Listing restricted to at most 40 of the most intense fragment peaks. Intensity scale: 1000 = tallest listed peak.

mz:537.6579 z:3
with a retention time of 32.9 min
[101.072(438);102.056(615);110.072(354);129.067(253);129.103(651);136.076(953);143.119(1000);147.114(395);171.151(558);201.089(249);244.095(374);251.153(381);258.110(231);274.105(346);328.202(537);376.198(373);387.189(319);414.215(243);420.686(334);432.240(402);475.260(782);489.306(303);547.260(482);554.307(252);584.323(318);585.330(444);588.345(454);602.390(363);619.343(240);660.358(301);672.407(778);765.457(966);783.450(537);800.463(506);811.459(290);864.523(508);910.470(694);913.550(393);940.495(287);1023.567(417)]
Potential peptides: {"VVSGEILLQGQNLLK": 0.90}
Formula: C72H127N19O22 | Theoretical neutral mass: 1609.9403 Da | Intensity explained: 29% | Cleavages seen: 5 of 14 | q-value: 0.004 | Protein match: ABC transporter (DEACI_2836, A0A8S0VXQ4) | Protein positions: 65-79
Peak labels: 147.114 (y1), 672.407 (y6), 800.463 (y7), 913.550 (y8), 585.330 (b6), 129.103 (y1-H2O), 783.450 (y7-NH3), 171.151 (a2), 101.072 (immonium Q), 102.056 (immonium E)
Probable second peptide in the scan: GLLHYVGAEVDQVYLDKVK/4 at m/z 537.30, with 489.306 (y4), 584.323 (b5), 602.390 (y5), 765.457 (y6), 864.523 (y7), 940.495 (b9)

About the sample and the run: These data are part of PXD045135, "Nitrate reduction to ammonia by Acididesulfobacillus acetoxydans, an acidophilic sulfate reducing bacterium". Sample origin: Acididesulfobacillus acetoxydans. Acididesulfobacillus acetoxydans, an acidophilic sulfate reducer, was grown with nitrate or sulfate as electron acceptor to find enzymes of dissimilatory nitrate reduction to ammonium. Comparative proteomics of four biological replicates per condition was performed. Recorded for this sample: strain: DSM 29876; material: cells; medium: anoxic basal medium with glycerol and yeast extract; time: mid-exponential phase; treatment: nitrate as electron acceptor (20 mM nitrate). Cleaved with trypsin. Spectra were recorded on Orbitrap Exploris 480 using HCD fragmentation.